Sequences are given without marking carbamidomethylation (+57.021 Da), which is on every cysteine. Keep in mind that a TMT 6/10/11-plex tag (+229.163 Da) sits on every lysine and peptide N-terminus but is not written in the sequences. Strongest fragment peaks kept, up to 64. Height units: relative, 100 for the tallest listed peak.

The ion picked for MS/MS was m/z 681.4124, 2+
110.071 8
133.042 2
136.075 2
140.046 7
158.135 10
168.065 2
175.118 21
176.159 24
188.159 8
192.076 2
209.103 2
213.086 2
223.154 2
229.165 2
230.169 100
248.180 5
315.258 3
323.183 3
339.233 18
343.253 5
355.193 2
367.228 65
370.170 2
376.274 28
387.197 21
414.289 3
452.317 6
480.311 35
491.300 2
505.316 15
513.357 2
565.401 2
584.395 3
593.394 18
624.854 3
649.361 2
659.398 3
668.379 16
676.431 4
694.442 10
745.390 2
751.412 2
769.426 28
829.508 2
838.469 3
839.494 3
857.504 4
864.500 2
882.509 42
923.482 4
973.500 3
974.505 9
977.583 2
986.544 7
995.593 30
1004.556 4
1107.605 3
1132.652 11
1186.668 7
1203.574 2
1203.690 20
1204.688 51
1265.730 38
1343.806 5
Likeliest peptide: HILTYEK [99%]
Modified residues: only the fixed ones
Elemental formula: C58[13C]8H106N12[15N]2O16
Monoisotopic mass: 1360.8120 Da
Precursor error: -1.3 ppm
Protein match: Spectrin beta chain (NEMVEDRAFT_v1g165235, A7S1C0)
Location: 1913-1919
Organism: Nematostella vectensis
Measured neutral mass: 1360.810 Da
Residues whose order the peaks leave open: none
Ion assignments:
110.071: imm. H
136.075: imm. Y
230.169: tag ion
339.233: a1
367.228: b1
376.274: y1
452.317: a2
480.311: b2
505.316: y2
565.401: a3
593.394: b3
668.379: y3
676.431: b4-H2O
694.442: b4
751.412: y4-H2O
769.426: y4
829.508: a5
839.494: b5-H2O
857.504: b5
864.500: y5-H2O
882.509: y5
977.583: y6-H2O
986.544: b6
995.593: y6

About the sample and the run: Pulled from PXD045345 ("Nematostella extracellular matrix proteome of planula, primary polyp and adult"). This one is from Nematostella vectensis. Sample details: material: decellularized mesoglea (extracellular matrix). The protein sample was treated with trypsin for digestion. The mass spectrometer was Q Exactive.